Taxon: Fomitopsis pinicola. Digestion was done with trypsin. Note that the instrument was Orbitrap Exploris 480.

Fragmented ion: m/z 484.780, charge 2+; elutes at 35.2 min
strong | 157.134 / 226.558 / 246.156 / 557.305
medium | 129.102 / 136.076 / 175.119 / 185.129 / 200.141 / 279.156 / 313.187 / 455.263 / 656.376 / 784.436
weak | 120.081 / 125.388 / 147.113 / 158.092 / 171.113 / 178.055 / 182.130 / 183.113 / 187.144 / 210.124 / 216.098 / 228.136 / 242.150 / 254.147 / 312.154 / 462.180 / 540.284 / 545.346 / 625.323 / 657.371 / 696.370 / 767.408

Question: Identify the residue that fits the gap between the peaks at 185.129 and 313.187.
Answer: The residue matching the gap of 128.058 is glutamine (Q), residue mass 128.059.

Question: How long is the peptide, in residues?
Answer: Peptide length = 9 residues.

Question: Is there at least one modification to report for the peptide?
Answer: No, there is none to report.

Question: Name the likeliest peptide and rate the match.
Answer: ALQVPVDAR
Probability: 0.99

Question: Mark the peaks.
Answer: 157.134: a2; 158.092: y1-NH3; 175.119: y1; 185.129: b2; 200.141: internal QV-CO; 228.136: internal QV; 242.150: internal LQ; 246.156: y2; 279.156: y5 2+; 312.154: internal PVD; 313.187: b3; 557.305: y5; 656.376: y6; 767.408: y7-NH3; 784.436: y7

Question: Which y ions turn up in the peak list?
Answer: y1, y2, y5, y6 and y7.

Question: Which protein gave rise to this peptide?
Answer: Xylose isomerase-like TIM barrel domain-containing protein (FOMPIDRAFT_1039998, S8EI03, Fomitopsis schrenkii), residues 41 to 49.